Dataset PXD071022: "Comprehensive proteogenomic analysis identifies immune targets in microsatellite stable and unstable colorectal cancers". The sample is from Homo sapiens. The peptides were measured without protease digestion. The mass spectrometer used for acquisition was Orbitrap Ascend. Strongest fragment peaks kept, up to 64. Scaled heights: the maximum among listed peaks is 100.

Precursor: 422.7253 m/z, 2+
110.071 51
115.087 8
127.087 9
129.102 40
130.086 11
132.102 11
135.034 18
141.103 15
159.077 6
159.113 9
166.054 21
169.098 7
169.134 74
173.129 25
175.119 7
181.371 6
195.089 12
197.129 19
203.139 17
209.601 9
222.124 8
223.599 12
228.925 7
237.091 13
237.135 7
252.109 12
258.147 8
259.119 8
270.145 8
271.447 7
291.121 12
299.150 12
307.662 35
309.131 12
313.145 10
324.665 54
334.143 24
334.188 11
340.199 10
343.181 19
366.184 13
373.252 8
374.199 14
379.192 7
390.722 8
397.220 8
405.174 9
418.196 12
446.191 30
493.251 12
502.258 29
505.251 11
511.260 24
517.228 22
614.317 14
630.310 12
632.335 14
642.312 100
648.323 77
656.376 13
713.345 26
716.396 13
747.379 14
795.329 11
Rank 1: PVHNGHAL
Confidence in the match: 99%
Modified residues: none; Theoretical neutral mass: 843.4351 Da; Intensity explained: 52%; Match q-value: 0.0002; Order not fixed by the main ion series: none
Peaks accounted for:
y1	132.102
y2	203.139
y3	340.199
y4	397.220
y5	511.260
y6	648.323
y6^2	324.665
y7^2	374.199
b2	197.129
b3	334.188
b5	505.251
b6	642.312
b7	713.345
b6-NH3^2	313.145
a2	169.134
a6	614.317
internal-GH	195.089
internal-VH	237.135
internal-HN	252.109
internal-HNG	309.131
internal-HNGH	446.191
immonium H	110.071